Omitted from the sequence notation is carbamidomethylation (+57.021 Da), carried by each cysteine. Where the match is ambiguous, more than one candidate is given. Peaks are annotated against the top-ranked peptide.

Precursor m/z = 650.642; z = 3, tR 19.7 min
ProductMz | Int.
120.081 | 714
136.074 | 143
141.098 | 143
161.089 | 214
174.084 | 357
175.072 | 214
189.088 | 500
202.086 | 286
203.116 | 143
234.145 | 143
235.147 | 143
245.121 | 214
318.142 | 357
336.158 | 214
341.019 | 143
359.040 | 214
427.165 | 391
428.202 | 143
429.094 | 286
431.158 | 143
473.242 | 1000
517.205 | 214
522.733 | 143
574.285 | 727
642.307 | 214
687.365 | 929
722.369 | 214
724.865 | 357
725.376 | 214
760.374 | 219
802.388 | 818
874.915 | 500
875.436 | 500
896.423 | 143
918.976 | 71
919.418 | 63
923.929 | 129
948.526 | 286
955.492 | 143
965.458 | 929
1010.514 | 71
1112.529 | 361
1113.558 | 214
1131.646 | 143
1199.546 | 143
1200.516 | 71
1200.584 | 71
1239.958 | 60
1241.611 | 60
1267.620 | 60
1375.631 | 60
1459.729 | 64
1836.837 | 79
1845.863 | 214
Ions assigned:
234.15  y(2) +SK
948.53  y(8)
724.87  y(12)^2+
760.37  y(13)^2+ +A
874.92  y(15)^2+ +DN
202.09  b(2) +NS
431.16  b(4) +DN
174.08  a(2)
Interpretation: NSDNAEEEIVKMNEISK, probability 0.90
Modifications: none
Molecular formula: C79H132N22O33S
Explained intensity: 16%
Neutral mass: 1948.904 Da
Order not fixed by the main ion series: N1-S2, D3-N4, E6-I9, V10-I15, S16-K17

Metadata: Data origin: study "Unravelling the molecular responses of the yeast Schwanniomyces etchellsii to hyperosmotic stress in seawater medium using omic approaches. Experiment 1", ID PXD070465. The sample: organism: Schwanniomyces etchellsii; strain: CECT 11406; material: yeast cells. Protein digestion was performed with trypsin. Spectrometer: TripleTOF 6600+.